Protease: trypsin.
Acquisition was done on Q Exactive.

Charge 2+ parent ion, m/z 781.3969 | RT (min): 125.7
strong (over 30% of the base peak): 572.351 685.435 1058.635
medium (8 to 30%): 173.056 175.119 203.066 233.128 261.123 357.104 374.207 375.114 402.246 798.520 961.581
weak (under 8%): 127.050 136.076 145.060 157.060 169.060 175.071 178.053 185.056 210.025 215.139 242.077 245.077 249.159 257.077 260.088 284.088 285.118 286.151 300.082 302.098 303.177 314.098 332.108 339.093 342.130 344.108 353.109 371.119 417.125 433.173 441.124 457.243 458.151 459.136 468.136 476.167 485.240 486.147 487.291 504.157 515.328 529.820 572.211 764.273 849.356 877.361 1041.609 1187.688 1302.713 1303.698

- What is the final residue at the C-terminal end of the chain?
  Arginine, written R.

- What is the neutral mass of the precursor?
  Mass (neutral) 1560.779 Da, computed as (m/z − 1.00728) × 2.

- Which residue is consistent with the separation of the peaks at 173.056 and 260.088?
  The gap is 87.032, which matches serine (S), residue mass 87.032.

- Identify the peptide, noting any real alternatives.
  GDSDEPYIIGLVQR
Certainty: near certain, 99%

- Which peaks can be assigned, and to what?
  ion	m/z
y1	175.119
y2	303.177
y3	402.246
y4	515.328
y5	572.351
y6	685.435
y7	798.520
y8	961.581
y9	1058.635
y9^2	529.820
y10	1187.688
y11	1302.713
b2	173.056
b3	260.088
b4	375.114
b5	504.157
b7	764.273
b8	877.361
y2-NH3	286.151
y9-NH3	1041.609
b3-H2O	242.077
b4-H2O	357.104
b5-H2O	486.147
a2	145.060
DS-CO internal	175.071
DS-H2O internal	185.056
DS internal	203.066
PY-CO internal	233.128
DE internal	245.077
PY internal	261.123
SDE-H2O internal	314.098
SDE internal	332.108
DEP internal	342.130
PYI internal	374.207
PYII internal	487.291
immonium Y	136.076

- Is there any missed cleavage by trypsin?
  Count: 0.

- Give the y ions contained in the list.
  y1, y2, y3, y4, y5, y6, y7, y8, y9, y10 and y11.

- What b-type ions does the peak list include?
  b2, b3, b4, b5, b7 and b8.